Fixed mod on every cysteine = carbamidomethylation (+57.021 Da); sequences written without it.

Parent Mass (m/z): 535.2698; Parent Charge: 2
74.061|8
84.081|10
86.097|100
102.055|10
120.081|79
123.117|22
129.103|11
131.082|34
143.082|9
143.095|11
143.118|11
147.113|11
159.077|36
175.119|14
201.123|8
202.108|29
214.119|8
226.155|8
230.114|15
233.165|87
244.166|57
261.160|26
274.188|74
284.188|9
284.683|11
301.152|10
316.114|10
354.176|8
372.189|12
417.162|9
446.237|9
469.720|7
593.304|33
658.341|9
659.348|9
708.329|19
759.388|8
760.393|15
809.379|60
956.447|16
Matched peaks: 175.119 -> y1; 274.188 -> y2; 446.237 -> y4; 593.304 -> y5; 708.329 -> y6; 809.379 -> y7; 956.447 -> y8; 261.160 -> b2; 372.189 -> y3-NH3; 469.720 -> y8-H2O++; 233.165 -> a2; 74.061 -> immonium T; 86.097 -> immonium L/I; 120.081 -> immonium F
Top candidate: IFTDFGDVR [high, 99%]
Mods: none
Formula: C49H72N12O15
Share of listed intensity explained: 58%
Probable second peptide in the scan: SAAAAVEAAVTGEEVPK (3+), giving 147.113 -> y1; 159.077 -> b2; 230.114 -> b3; 244.166 -> y2; 301.152 -> b4; 658.341 -> y6; 759.388 -> y7

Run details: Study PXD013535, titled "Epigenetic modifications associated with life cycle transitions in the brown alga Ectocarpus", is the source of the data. The biological material was derived from Ectocarpus siliculosus. Conditions of this sample: strain: Ec32; material: histones from isolated nuclei; extract: acid-extracted histones, SDS-PAGE gel band, protease digest. The protease here was trypsin. Fragment spectra were generated by HCD and measured on Q Exactive HF-X.